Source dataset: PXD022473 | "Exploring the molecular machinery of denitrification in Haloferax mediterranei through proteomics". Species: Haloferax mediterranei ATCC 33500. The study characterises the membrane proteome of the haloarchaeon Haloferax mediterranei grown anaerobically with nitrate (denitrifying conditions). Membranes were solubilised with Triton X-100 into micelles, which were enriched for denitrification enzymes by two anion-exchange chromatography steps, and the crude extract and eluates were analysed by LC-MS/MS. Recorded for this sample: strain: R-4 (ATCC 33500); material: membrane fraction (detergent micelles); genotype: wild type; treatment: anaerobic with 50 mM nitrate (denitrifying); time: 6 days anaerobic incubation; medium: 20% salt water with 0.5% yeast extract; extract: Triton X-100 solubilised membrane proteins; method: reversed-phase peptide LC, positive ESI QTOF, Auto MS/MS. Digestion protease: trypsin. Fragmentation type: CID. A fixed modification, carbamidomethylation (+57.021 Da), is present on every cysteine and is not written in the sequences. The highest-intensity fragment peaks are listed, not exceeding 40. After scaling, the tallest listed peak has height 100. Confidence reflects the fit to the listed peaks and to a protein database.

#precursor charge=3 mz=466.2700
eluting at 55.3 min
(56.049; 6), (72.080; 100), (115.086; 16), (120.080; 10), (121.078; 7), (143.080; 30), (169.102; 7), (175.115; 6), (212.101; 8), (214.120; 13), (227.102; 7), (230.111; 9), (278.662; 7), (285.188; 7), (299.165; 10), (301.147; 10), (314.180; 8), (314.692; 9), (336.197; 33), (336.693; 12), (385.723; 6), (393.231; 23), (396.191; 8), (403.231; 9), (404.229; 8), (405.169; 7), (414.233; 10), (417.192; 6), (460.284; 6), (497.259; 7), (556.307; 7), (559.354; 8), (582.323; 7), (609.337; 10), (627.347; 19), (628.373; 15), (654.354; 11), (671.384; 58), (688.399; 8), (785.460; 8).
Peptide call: AAALTQAVPK(carb)IDR
Match confidence: 90%
Modified residues: carbamylation on K10 | Intensity explained: 59% | Protein's organism: Haloferax mediterranei | Observed mass: 1395.788 Da | Residues the ladder does not order: L4-Q6, P9-K10, I11-R13
Marked peaks:
  72.080 V immonium
  671.384 y5
  336.197 y5^2
  143.080 b2
  627.347 b7
  115.086 a2
  214.120 b3
  654.354 y5-NH3
  609.337 b7-H2O
  414.233 int ALTQ
  403.231 y3
  556.307 b6
  278.662 y4-H2O^2
  385.723 y6^2